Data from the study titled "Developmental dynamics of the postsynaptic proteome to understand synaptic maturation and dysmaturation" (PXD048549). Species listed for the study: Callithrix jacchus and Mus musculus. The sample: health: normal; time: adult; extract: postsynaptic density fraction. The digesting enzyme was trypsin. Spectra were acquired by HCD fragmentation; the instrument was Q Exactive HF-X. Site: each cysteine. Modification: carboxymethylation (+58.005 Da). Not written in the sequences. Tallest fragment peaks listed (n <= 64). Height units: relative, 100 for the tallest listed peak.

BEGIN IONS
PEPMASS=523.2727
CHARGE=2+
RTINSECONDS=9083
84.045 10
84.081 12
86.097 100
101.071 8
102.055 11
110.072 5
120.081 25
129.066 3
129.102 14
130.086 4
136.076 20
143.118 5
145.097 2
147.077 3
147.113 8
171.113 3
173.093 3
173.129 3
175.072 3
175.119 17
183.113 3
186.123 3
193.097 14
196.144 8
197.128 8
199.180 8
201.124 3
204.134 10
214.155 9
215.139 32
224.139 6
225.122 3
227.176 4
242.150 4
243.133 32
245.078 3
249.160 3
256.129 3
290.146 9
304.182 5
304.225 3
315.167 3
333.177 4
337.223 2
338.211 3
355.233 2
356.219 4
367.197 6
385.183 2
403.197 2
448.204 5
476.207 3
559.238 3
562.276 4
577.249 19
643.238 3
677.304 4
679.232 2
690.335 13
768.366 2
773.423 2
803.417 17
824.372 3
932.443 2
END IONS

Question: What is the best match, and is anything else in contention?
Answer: LELIEDEGK [99%]

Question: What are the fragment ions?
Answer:
84.045  immonium E-H2O
84.081  immonium K-NH3
86.097  immonium L/I
102.055  immonium E
129.102  y1-H2O+
130.086  y1-NH3+
147.113  y1+
186.123  y2-H2O+
199.180  LI-CO internal
204.134  y2+
215.139  a2+
225.122  b2-H2O+
227.176  LI internal
243.133  b2+
245.078  ED internal
315.167  y3-H2O+
333.177  y3+
338.211  b3-H2O+
356.219  b3+
448.204  y4+
559.238  y5-H2O+
577.249  y5+
690.335  y6+
803.417  y7+
932.443  y8+